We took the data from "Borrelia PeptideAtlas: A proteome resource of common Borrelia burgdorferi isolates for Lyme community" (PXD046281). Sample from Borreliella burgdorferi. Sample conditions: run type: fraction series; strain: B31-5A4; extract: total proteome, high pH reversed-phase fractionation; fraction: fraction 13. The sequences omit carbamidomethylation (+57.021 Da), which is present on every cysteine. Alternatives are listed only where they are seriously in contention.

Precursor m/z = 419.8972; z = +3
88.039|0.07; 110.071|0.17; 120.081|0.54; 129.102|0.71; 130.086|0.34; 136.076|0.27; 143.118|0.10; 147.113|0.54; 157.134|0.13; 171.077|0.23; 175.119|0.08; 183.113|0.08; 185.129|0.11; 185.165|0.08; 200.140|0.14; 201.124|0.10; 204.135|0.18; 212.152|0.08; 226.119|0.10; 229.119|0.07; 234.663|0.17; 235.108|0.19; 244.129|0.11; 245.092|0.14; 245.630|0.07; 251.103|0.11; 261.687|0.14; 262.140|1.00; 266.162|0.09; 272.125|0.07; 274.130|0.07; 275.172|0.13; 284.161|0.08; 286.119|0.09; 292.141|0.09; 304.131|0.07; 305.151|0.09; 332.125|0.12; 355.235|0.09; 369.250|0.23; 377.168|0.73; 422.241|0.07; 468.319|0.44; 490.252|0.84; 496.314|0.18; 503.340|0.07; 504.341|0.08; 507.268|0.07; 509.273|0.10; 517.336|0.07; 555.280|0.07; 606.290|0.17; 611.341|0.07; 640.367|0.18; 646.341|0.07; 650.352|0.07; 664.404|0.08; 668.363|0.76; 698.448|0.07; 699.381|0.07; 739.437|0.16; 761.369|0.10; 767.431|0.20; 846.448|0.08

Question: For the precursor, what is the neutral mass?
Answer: 1256.670 Da = 3 × (m/z − 1.00728).

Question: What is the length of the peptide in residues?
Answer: 12 residues in total.

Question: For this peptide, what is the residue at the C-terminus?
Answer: Lysine, i.e. K.

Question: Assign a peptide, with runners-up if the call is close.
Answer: GVVLVNADLN[+0.9840]DK [90%]

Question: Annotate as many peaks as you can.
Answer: y1 +K 147.113, y2 +D 262.140, y3 +N[+0.9840] 377.168, y4 +L 490.252, y4++ 245.630, b4 369.250, b5 +V 468.319, y1-NH3 130.086, y2-H2O 244.129, a2 129.102, internal DL-CO 201.124, internal DL 229.119, immonium D 88.039

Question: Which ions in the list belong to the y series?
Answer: y1, y2, y3 and y4.

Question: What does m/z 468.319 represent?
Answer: That peak, m/z 468.319, is b5: the first 5 residues (GVVLV), charge 1+.

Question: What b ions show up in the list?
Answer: b4 and b5.